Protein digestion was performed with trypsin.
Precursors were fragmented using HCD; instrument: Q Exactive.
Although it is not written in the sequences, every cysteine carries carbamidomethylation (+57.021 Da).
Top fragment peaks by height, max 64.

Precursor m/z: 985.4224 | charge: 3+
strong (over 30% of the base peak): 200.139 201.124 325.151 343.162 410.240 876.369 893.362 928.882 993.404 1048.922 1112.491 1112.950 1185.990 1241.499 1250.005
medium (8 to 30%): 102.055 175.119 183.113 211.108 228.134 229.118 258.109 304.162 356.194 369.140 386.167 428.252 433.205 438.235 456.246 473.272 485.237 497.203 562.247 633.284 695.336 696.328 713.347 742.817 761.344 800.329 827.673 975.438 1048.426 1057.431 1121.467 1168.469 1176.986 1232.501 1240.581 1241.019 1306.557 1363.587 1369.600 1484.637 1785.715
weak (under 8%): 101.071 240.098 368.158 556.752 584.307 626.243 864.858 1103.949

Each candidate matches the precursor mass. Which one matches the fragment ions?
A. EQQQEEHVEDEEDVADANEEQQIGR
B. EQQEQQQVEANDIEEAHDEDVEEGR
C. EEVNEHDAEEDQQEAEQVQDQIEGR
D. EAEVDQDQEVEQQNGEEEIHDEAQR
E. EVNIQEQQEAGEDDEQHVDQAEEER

EVNIQEQQEAGEDDEQHVDQAEEER, choice E. Matched b and y ions stand at 6 for A, 3 for B, 3 for C, 1 for D and 30 for E.

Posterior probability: 99%
Explained peaks:
b3 343.162
y21-NH3++ 1241.499
b3-H2O 325.151
y20++ 1185.990
y15++ 893.362
y7 876.369
y16++ 928.882
y19-NH3++ 1112.950
y18-NH3++ 1048.922
y9 1112.491
y17++ 993.404
y21++ 1250.005
int NI-CO 200.139
a2 201.124
y6 761.344
y20-H2O++ 1176.986
b4-H2O 438.235
y8 975.438
b2-H2O 211.108
b4 456.246
b2 229.118
y19++ 1121.467
y18++ 1057.431
int QE 258.109
a4 428.252
y1 175.119
y2 304.162
int NI 228.134
y22++ 1306.557
int QEQ 386.167
y13++ 800.329
y5 633.284
y3 433.205
int NIQ 356.194
y11 1369.600
y23++ 1363.587
y12++ 742.817
y15 1785.715
y12 1484.637
y4 562.247
b6-H2O 695.336
b6-NH3 696.328
y18-H2O++ 1048.426
b6 713.347
int NIQE 485.237
a1 102.055
int QE-H2O 240.098
b5 584.307
y9++ 556.752
y14++ 864.858
int QEQ-H2O 368.158
imm Q 101.071